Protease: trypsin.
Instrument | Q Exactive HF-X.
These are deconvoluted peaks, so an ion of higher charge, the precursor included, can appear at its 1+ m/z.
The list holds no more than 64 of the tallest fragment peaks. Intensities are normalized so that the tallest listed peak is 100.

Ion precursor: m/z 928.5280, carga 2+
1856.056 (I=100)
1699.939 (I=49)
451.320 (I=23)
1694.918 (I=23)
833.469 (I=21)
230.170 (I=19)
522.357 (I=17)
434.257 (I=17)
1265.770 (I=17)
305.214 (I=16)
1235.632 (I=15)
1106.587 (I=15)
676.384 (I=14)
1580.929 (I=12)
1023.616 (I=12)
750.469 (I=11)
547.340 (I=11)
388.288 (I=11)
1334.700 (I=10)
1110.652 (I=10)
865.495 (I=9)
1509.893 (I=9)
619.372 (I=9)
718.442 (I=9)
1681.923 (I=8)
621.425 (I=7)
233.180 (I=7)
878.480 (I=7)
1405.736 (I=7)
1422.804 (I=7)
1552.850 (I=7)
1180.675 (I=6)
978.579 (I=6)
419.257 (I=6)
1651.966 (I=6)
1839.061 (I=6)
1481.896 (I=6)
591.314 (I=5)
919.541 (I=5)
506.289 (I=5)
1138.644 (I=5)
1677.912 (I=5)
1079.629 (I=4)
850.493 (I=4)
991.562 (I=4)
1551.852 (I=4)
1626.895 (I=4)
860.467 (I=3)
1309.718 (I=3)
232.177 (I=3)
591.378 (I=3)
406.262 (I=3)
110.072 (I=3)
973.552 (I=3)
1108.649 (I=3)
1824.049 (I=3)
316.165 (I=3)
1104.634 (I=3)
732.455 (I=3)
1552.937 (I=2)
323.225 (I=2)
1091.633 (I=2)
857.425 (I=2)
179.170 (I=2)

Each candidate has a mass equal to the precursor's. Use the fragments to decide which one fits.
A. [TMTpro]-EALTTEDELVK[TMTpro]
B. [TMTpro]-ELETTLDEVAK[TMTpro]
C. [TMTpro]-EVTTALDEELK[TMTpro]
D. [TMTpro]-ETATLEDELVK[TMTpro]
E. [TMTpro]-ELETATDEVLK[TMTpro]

B: [TMTpro]-ELETTLDEVAK[TMTpro]. In terms of matched b and y ions, the counts are 5 for A, 19 for B, 5 for C, 4 for D and 9 for E.

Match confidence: high
Fragment annotation: precursor (1856.06), y1 (451.32), y2 (522.36), b1 (434.26), cleaved tag (305.21), b8 (1235.63), b7 (1106.59), b3 (676.38), y4 (750.47), b2 (547.34), b9 (1334.70), y5 (865.50), y3 (621.43), b5 (878.48), b10 (1405.74), y10 (1422.80), y8 (1180.68), y6 (978.58), y7 (1079.63), b6 (991.56), b5-H2O (860.47), y9 (1309.72), a1 (406.26), b6-H2O (973.55), y4-H2O (732.46)